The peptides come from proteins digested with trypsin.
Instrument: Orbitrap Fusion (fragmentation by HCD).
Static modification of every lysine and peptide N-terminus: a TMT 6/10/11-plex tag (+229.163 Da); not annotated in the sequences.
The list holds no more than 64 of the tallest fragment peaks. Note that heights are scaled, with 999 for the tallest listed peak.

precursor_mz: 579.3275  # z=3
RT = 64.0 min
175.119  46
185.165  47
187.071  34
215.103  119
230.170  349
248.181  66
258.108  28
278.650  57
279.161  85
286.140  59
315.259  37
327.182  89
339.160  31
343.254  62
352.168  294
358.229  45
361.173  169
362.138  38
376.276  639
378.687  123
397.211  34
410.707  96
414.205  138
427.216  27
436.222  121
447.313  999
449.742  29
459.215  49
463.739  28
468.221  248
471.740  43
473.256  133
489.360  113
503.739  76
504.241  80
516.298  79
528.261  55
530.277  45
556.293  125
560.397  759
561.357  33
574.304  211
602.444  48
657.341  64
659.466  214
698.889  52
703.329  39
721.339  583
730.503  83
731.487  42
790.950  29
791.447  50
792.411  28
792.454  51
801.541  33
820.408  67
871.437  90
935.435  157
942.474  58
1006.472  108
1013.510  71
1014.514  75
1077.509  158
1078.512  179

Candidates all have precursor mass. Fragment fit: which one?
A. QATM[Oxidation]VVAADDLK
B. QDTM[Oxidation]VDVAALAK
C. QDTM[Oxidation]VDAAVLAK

The answer is C. Matching the b and y ions to the spectrum gives 3 for A, 10 for B and 14 for C.

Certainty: secure, 99%
Identified fragments:
187.071  internal DA
215.103  internal VD
230.170  tag ion
258.108  internal DAA
286.140  internal VDA
358.229  b1
362.138  internal M[Oxidation]VD
376.276  y1
447.313  y2
473.256  b2
556.293  b3-18
560.397  y3
574.304  b3
657.341  b4-64
659.466  y4
703.329  b4-18
721.339  b4
730.503  y5
792.411  a5
801.541  y6
820.408  b5
871.437  b6-64
935.435  b6
942.474  b7-64
1006.472  b7
1013.510  b8-64
1014.514  b8-64 isotope
1077.509  b8
1078.512  b8 isotope